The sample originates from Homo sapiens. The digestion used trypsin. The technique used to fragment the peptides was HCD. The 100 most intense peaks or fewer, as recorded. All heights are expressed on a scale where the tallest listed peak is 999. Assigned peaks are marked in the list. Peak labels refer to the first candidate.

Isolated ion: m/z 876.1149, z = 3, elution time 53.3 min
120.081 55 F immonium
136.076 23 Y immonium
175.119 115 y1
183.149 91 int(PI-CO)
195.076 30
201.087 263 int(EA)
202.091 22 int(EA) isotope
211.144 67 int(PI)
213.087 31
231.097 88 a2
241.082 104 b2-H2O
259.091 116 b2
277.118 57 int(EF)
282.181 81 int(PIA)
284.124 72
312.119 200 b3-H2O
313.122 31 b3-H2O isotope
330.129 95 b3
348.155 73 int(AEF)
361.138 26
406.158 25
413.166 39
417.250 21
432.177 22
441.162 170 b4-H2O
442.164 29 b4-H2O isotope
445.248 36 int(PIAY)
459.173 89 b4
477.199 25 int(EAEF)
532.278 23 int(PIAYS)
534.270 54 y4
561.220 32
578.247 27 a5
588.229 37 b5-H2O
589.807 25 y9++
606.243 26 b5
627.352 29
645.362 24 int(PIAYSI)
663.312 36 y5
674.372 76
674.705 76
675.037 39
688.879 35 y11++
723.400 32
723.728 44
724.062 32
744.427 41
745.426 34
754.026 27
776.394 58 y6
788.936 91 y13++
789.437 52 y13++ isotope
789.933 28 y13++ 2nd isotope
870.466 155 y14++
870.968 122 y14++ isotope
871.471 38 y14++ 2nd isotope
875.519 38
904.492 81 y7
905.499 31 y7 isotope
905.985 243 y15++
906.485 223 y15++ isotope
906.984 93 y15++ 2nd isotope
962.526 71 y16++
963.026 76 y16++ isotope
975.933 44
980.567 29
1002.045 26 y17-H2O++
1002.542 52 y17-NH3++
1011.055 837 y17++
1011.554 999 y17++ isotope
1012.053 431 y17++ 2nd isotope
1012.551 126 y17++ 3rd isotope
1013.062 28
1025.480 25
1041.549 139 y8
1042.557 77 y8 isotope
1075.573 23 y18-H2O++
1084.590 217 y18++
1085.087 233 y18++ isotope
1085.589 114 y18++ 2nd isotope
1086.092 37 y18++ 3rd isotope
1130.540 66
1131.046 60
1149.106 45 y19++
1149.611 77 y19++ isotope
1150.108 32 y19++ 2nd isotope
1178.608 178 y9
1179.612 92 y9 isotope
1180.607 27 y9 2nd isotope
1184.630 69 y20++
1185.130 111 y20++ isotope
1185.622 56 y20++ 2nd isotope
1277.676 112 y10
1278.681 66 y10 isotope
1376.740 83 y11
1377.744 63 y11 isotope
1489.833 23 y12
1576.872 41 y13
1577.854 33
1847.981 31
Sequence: EEAEFPIAYSIVVHHKIEMLDR
Match probability: 99%
Not ruled out: n/a
PTMs: none
Elemental formula: C119H184N30O35S
Matched intensity: 88%
Bond coverage: 18 of 21
Protein: Beta-1,3-galactosyl-O-glycosyl-glycoprotein beta-1,6-N-acetylglucosaminyltransferase (GCNT1, Q02742)
Protein's organism: Homo sapiens
Observed mass: 2625.323 Da
Order not fixed by the main ion series: M19-D21